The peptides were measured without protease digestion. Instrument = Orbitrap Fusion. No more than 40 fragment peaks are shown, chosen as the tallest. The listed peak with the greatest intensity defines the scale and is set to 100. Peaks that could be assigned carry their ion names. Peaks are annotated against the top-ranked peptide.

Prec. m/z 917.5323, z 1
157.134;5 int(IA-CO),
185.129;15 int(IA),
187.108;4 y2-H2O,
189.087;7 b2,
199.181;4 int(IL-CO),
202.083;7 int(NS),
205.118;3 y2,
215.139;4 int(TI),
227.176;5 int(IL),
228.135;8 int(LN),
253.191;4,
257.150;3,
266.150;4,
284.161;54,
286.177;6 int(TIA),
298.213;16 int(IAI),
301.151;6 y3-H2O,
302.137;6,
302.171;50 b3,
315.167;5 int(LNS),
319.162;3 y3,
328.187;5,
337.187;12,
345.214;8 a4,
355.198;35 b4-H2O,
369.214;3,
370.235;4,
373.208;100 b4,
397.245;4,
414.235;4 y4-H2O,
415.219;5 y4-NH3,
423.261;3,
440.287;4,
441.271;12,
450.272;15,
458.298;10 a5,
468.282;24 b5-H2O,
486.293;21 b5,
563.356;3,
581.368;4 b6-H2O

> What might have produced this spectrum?
STIAILNSV (firm)

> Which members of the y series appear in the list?
y2 and y3.